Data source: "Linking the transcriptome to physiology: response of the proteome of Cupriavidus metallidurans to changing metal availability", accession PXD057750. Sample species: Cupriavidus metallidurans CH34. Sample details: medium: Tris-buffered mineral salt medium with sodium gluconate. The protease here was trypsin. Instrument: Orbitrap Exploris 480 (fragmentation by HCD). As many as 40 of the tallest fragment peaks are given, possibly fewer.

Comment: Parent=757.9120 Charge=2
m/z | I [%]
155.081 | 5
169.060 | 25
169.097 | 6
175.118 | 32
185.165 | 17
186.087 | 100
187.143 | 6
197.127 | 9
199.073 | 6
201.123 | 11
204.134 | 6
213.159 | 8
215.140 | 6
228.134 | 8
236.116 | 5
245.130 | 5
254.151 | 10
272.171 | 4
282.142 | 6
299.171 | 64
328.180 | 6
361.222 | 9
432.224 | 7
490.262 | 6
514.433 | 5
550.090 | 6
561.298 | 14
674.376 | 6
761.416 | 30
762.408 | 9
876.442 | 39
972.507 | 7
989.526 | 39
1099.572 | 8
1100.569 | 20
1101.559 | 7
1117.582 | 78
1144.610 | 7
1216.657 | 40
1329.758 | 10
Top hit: GQLVQLDSLAESVR
Probability correct: 99%
Could also be: none
Modified residues: none
Molecular formula: C64H111N19O23
Calculated monoisotopic mass: 1513.8100 Da
Explained intensity: 82%
Source protein: Metallo-beta-lactamase-like protein (Rmet_1644, Q1LMU9)
Protein positions: 114-127
Protein's organism: Cupriavidus metallidurans
Measured neutral mass: 1513.809 Da
Annotation: 169.060 (b2-NH3); 175.118 (y1); 185.165 (internal LV-CO); 186.087 (b2); 201.123 (internal SL); 213.159 (internal LV); 228.134 (internal VQ); 282.142 (b3-NH3); 299.171 (b3); 361.222 (y3); 490.262 (y4); 561.298 (y5); 674.376 (y6); 761.416 (y7); 876.442 (y8); 972.507 (y9-NH3); 989.526 (y9); 1099.572 (y10-H2O); 1100.569 (y10-NH3); 1117.582 (y10); 1216.657 (y11)